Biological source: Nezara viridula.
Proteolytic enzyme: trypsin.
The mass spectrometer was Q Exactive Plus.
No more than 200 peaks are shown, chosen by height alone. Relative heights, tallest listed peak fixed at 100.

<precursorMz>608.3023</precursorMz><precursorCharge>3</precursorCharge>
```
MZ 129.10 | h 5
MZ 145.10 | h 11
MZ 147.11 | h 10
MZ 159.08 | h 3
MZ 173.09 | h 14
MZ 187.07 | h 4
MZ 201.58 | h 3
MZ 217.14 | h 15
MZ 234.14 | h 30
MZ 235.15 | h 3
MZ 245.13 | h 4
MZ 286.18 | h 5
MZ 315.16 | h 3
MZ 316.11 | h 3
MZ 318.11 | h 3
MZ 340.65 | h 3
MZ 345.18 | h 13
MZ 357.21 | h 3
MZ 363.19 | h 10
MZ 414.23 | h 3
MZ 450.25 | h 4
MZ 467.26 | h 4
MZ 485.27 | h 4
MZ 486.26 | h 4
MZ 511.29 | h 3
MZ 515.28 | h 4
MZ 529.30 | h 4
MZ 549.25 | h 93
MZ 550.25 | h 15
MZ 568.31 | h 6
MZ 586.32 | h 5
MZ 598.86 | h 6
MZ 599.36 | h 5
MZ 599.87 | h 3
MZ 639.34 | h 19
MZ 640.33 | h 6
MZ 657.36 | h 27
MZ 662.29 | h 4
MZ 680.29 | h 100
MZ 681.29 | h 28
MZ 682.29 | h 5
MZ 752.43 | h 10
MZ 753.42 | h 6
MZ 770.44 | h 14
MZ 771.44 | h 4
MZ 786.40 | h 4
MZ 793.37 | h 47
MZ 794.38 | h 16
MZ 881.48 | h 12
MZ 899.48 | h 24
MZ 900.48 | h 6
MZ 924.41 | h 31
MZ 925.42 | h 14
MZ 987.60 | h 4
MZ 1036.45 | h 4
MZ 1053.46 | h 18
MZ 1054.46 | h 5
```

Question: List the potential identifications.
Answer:
1. TAIQTAAIEMLMGEESK [secure]

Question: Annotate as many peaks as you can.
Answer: 147.11 [y(1)]; 234.14 [y(2)]; 363.19 [y(3)]; 549.25 [y(5)]; 680.29 [y(6)]; 340.65 [y(6)^2+]; 793.37 [y(7)]; 924.41 [y(8)]; 1053.46 [y(9)]; 173.09 [b(2)]; 286.18 [b(3)]; 414.23 [b(4)]; 515.28 [b(5)]; 586.32 [b(6)]; 657.36 [b(7)]; 770.44 [b(8)]; 899.48 [b(9)]; 129.10 [y(1)-H2O]; 345.18 [y(3)-H2O]; 662.29 [y(6)-H2O]; 568.31 [b(6)-H2O]; 639.34 [b(7)-H2O]; 640.33 [b(7)-NH3]; 752.43 [b(8)-H2O]; 753.42 [b(8)-NH3]; 881.48 [b(9)-H2O]; 145.10 [a(2)]; 159.08 [int. GE-CO]; 187.07 [int. GE]; 217.14 [int. ML-CO]; 245.13 [int. ML]; 316.11 [int. GEE]; 318.11 [int. MGE]; 357.21 [int. TAAI]; 235.15 [y(2) M+1]; 550.25 [y(5) M+1]; 681.29 [y(6) M+1]; 682.29 [y(6) M+2]; 771.44 [b(8) M+1]; 794.38 [y(7) M+1]; 900.48 [b(9) M+1]; 925.42 [y(8) M+1]; 1054.46 [y(9) M+1]